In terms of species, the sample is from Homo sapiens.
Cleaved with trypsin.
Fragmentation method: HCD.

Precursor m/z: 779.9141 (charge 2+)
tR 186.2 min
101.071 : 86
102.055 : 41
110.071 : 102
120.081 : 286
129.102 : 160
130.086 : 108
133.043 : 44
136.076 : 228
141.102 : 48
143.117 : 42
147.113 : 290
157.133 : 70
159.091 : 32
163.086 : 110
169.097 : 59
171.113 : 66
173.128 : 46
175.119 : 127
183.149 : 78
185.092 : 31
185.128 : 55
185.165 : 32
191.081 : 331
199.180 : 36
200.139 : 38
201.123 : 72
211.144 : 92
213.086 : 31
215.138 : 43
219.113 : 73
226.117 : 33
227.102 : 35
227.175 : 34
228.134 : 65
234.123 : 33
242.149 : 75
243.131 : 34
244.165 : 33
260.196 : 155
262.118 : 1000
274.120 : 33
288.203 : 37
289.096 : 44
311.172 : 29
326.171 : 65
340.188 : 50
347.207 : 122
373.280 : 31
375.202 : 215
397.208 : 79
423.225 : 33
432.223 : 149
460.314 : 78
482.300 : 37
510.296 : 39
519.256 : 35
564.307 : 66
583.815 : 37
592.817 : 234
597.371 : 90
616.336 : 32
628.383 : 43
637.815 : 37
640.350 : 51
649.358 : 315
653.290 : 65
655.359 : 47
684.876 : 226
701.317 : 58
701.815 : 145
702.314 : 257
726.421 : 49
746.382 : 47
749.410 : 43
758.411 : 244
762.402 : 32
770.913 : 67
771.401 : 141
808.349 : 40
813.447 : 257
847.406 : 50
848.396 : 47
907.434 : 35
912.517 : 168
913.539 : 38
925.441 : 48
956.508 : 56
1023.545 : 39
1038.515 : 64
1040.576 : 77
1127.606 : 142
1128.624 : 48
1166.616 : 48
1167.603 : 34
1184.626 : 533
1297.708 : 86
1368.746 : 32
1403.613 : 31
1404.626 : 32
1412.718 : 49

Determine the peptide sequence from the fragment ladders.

The precursor is at m/z 779.9141, its charge is 2+, and its neutral mass is 1557.814 Da.

Starting from water plus a proton (19.018), the y series reads from the C-terminus:
y1 147.113: +128.095 = K
y2 260.196: +113.083 = L/I
y3 373.280: +113.084 = L/I
y4 460.314: +87.034 = S
y5 597.371: +137.057 = H
y7 813.447: +216.076 = perhaps D + T, or E + S (order unknown)
y8 912.517: +99.070 = V
y9 1040.576: +128.059 = Q
y10 1127.606: +87.030 = S
y11 1184.626: +57.020 = G
y12 1297.708: +113.082 = L/I
y13 1368.746: +71.038 = A
Subtracting the last y ion from MH+: 190.07 = F with the terminal +43.01

b series, read from the N-terminus, beginning at a proton (1.007):
b1 191.081: +190.074 = F with the terminal +43.01
b2 262.118: +71.037 = A
b3 375.202: +113.084 = L/I
b4 432.223: +57.021 = G
b5 519.256: +87.033 = S
b7 746.382: +227.126 = perhaps A + R, or L/I + N, or Q + V (order unknown)
b(n) 1412.718: +666.336 = an unresolved gap
Delta (MH+ - H2O - last b): 128.09 = K

What the steps support is [Carbamyl]-FALGSQV[216.076 Da]HSLLK; they leave the rest open. L = Leu or Ile.

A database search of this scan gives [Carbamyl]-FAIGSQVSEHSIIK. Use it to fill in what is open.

216.076 Da is SE, whose residues add up to 216.075.
Total: 1557.815 Da calculated, 1557.814 Da from the precursor.

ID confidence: 0.99
Matched peaks: 147.113 y1 +K, 260.196 y2 +I, 373.280 y3 +I, 460.314 y4 +S, 597.371 y5 +H, 813.447 y7 +SE, 912.517 y8 +V, 1040.576 y9 +Q, 1127.606 y10 +S, 564.307 y10(2+), 1184.626 y11 +G, 592.817 y11(2+), 1297.708 y12 +I, 649.358 y12(2+), 1368.746 y13 +A, 684.876 y13(2+), 191.081 b1 +[Carbamyl]-F, 262.118 b2 +A, 375.202 b3 +I, 432.223 b4 +G, 519.256 b5 +S, 746.382 b7 +QV, 1412.718 b13, 129.102 y1-H2O, 130.086 y1-NH3, 1023.545 y9-NH3, 1166.616 y11-H2O, 1167.603 y11-NH3, 583.815 y11-H2O(2+), 640.350 y12-H2O(2+), 163.086 a1, 234.123 a2, 347.207 a3, 770.913 prec-H2O(2+), 771.401 prec-NH3(2+), 143.117 internal-IG-CO, 157.133 internal-AI-CO, 171.113 internal-IG, 173.128 internal-SI-CO, 185.128 internal-AI, 199.180 internal-II-CO, 200.139 internal-QV-CO, 201.123 internal-SI, 227.175 internal-II, 228.134 internal-QV, 242.149 internal-AIG, 101.071 imm Q, 102.055 imm E, 110.071 imm H, 120.081 imm F